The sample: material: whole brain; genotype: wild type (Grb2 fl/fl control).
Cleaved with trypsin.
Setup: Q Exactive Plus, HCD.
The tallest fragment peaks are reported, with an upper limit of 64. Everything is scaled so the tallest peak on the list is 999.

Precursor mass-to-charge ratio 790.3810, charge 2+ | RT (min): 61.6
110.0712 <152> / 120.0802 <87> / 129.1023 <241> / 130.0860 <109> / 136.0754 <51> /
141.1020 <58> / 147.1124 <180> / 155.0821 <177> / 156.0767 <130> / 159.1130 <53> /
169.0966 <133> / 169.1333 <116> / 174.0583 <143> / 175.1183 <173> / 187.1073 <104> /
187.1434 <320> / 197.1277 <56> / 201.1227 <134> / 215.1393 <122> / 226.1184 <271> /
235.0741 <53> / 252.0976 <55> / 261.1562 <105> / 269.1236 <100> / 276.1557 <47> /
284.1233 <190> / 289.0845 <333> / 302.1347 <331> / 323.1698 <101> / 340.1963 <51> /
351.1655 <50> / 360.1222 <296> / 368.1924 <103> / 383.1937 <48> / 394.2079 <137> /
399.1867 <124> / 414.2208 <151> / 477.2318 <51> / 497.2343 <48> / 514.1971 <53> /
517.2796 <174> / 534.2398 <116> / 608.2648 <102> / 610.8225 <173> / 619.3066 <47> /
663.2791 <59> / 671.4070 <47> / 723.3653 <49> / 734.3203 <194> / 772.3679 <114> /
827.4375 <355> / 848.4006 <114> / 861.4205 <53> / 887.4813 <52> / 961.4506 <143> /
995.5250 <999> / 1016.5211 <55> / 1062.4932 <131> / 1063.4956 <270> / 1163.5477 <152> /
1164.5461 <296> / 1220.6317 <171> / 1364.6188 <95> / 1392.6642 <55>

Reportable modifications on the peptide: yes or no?
Yes, it has acetylation on the N-terminus.

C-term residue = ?
R (arginine).

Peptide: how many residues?
Residues: 17.

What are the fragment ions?
y11 995.5250, y9 827.4375, b2 289.0845, b3 360.1222, internal APG 226.1184, b12 1063.4956, internal DAP 284.1233, y5 517.2796, y14++ 610.8225, y1 175.1183, y14 1220.6317, y9++ 414.2208, b1 174.0583, internal PGAPA 394.2079, internal PGAP 323.1698, b5 514.1971

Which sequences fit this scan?
(+42.01)-MDAPGAPAPAAAPSSAR
Probability: 99%
Probable co-eluting peptide: TLSNATMHFVSENK, charge 2, m/z 789.88; its peaks: y1 147.1124, b2 215.1393, y2 261.1562, y4 477.2318, y6 723.3653, y10 1163.5477, y12 1364.6188